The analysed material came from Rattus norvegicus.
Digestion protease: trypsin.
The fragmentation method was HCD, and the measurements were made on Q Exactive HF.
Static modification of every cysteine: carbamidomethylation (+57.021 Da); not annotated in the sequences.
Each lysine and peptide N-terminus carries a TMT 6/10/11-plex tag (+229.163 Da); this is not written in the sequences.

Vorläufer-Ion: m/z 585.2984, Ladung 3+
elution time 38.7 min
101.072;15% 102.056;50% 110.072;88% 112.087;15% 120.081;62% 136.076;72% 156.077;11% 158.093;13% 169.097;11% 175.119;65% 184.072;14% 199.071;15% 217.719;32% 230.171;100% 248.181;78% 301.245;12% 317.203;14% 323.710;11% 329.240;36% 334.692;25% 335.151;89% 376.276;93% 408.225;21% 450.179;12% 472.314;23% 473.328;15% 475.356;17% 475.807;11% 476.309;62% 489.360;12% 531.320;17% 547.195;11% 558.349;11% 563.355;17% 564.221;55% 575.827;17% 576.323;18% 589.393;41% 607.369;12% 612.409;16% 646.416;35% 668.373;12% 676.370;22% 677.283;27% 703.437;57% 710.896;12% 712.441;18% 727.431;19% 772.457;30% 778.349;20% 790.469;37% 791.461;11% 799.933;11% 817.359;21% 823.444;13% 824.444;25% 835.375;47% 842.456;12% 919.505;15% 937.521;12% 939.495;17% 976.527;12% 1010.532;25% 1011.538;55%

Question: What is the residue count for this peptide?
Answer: 14 residues.

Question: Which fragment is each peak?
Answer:
m/z 175.119: y1
m/z 335.151: y2
m/z 450.179: y3
m/z 564.221: y4
m/z 778.349: y6
m/z 835.375: y7
m/z 329.240: b1
m/z 476.309: b2
m/z 589.393: b3
m/z 646.416: b4
m/z 703.437: b5
m/z 790.469: b6
m/z 919.505: b7
m/z 976.527: b8
m/z 158.093: y1-NH3
m/z 547.195: y4-NH3
m/z 817.359: y7-H2O
m/z 772.457: b6-H2O
m/z 301.245: a1
m/z 102.056: E immonium
m/z 112.087: R-NH3 immonium
m/z 120.081: F immonium
m/z 230.171: whole tag

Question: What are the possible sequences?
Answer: VFLGGSEGTLNDCR (very strong)

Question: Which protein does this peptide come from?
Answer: E3 ubiquitin-protein ligase UHRF (Uhrf2, A6I0X9), residues 286 to 299.

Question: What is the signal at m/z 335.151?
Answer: Identity of m/z 335.151: y2 - the last 2 residues (CR), charge 1+.

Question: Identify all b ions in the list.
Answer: b1, b2, b3, b4, b5, b6, b7 and b8.